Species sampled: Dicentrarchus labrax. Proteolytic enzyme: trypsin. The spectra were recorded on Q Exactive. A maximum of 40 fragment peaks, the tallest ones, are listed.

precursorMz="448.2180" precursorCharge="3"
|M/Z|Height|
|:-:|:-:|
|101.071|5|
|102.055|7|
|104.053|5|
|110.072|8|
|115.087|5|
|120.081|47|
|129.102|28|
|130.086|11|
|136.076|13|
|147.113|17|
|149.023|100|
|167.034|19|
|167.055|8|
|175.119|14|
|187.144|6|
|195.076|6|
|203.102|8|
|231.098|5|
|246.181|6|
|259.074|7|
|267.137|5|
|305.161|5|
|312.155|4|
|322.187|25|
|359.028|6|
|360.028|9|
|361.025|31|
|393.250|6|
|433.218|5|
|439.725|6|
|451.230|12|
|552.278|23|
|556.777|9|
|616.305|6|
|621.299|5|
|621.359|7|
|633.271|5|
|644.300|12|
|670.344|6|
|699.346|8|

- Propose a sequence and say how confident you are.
  1. TEREQFTEFR | 99%

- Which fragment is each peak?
  120.081,F immonium
322.187,y2
552.278,y4
175.119,y1
451.230,y3
644.300,b5
556.777,y8++
203.102,a2
699.346,y5
102.055,E immonium
616.305,a5
305.161,y2-NH3
101.071,Q immonium
621.299,y9++
231.098,b2
433.218,y3-H2O